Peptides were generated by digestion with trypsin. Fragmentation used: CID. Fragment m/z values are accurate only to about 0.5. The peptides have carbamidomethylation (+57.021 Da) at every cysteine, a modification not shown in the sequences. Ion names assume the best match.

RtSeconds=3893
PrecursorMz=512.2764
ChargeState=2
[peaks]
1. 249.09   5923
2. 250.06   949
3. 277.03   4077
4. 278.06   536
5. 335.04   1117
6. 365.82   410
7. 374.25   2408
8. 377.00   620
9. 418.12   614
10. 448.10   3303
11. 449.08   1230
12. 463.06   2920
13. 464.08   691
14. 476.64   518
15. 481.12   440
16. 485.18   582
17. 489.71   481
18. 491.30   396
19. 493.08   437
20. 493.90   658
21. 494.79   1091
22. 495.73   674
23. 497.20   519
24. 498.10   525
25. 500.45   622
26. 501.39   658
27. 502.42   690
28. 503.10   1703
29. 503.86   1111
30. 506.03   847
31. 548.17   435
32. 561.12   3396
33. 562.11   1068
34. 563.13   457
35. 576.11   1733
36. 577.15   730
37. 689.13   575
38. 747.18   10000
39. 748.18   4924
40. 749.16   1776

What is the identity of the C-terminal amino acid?
Arginine, symbol R.

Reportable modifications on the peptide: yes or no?
No modification to report.

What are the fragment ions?
335.04 y2, 448.10 y3, 561.12 y4, 747.18 y5, 374.25 y5^2, 277.03 b2, 463.06 b3, 576.11 b4, 689.13 b5, 249.09 a2, 548.17 a4, 503.10 p-H2O^2, 449.08 y3 M+1, 464.08 b3 M+1, 562.11 y4 M+1, 577.15 b4 M+1, 748.18 y5 M+1

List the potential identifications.
1) YLWILCR | 95%

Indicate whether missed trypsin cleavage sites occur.
Missed cleavages: none.

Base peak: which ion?
The identity of the m/z 747.18 peak is y5: the last 5 residues (WILCR), charge 1+.